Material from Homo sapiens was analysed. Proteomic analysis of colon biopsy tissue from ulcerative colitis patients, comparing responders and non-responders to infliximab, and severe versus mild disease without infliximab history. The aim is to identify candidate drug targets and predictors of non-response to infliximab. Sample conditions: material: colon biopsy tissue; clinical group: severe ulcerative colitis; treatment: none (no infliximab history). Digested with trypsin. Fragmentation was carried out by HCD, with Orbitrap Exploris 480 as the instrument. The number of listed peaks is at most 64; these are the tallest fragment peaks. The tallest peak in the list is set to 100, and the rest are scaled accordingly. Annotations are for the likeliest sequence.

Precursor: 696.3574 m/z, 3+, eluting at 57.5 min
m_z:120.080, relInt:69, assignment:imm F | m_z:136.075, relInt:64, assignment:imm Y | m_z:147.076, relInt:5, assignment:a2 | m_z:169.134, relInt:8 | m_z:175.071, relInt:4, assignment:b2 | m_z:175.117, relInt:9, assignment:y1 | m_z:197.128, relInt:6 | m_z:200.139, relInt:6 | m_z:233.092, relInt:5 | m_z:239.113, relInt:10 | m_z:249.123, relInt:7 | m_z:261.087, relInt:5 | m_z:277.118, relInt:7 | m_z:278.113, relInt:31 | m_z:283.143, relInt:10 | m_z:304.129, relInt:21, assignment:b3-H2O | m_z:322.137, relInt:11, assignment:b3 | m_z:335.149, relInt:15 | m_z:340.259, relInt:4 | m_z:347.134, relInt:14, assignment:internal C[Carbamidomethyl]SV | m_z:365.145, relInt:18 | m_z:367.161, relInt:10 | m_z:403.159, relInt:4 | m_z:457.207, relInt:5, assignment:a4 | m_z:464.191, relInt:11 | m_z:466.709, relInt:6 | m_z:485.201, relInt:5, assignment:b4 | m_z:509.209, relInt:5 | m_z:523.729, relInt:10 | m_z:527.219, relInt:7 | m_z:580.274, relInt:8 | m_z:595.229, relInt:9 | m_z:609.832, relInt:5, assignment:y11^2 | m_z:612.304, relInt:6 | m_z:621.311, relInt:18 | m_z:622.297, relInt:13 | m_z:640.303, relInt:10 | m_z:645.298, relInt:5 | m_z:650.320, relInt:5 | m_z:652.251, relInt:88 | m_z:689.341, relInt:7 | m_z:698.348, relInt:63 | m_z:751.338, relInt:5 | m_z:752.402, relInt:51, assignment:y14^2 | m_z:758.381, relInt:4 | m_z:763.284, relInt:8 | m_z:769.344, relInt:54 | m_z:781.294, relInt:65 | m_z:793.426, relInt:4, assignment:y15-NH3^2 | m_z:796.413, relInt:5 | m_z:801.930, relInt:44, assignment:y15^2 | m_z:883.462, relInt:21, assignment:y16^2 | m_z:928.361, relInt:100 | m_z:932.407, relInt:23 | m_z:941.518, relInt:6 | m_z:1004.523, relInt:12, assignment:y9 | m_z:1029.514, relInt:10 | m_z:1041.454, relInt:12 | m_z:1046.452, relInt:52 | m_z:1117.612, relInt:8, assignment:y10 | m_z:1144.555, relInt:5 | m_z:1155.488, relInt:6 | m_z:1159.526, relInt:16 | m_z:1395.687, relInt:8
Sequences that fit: {"SSFYVN[Deamidated]GLTLGGQKC[Carbamidomethyl]SVIR": "probable, 85%", "something unlisted": "unlikely, 15%"}
Molecular formula: C91H147N25O29S; Mass error: -0.6 ppm; Bond coverage: 8 of 18; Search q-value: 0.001; Protein: Profilin-1 (PFN1, P07737); Protein positions: 57-75; Protein's organism: Homo sapiens; Residues the ladder does not order: N6-L8, G11-I18